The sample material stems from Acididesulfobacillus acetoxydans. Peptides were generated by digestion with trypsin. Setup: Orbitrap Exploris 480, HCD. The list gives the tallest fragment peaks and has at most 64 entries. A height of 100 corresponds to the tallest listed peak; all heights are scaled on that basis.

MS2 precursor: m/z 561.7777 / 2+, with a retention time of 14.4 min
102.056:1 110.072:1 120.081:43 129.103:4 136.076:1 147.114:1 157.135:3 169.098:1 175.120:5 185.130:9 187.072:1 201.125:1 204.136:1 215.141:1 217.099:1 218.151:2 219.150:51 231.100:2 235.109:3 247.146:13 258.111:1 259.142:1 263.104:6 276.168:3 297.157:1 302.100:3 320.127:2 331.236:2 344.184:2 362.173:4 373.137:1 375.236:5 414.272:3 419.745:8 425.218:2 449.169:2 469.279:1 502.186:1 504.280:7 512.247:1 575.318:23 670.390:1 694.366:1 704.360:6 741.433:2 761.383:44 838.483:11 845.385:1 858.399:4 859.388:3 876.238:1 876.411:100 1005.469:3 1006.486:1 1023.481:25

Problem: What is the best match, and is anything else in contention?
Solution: {"VFDGEAEVTR": "99%"}

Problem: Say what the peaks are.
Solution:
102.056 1 imm. E
110.072 1 unknown
120.081 43 imm. F
129.103 4 unknown
136.076 1 unknown
147.114 1 unknown
157.135 3 unknown
169.098 1 unknown
175.120 5 y(1)
185.130 9 unknown
187.072 1 int GE
201.125 1 int VT
204.136 1 unknown
215.141 1 unknown
217.099 1 unknown
218.151 2 unknown
219.150 51 a(2)
231.100 2 unknown
235.109 3 int FD-28
247.146 13 b(2)
258.111 1 int GEA
259.142 1 y(2)-17
263.104 6 int FD
276.168 3 y(2)
297.157 1 unknown
302.100 3 int DGE
320.127 2 int FDG
331.236 2 unknown
344.184 2 unknown
362.173 4 b(3)
373.137 1 int DGEA
375.236 5 y(3)
414.272 3 unknown
419.745 8 unknown
425.218 2 unknown
449.169 2 int FDGE
469.279 1 unknown
502.186 1 unknown
504.280 7 y(4)
512.247 1 y(9)(2+)
575.318 23 y(5)
670.390 1 unknown
694.366 1 unknown
704.360 6 y(6)
741.433 2 unknown
761.383 44 y(7)
838.483 11 unknown
845.385 1 unknown
858.399 4 y(8)-18
859.388 3 y(8)-17
876.238 1 unknown
876.411 100 y(8)
1005.469 3 y(9)-18
1006.486 1 unknown
1023.481 25 y(9)
Another precursor seems to contribute: LAVPAQQPIGK, charge 2, m/z 561.34; its peaks: 147.114: y(1); 185.130: b(2); 204.136: y(2); 414.272: y(4); 670.390: y(6); 741.433: y(7); 838.483: y(8)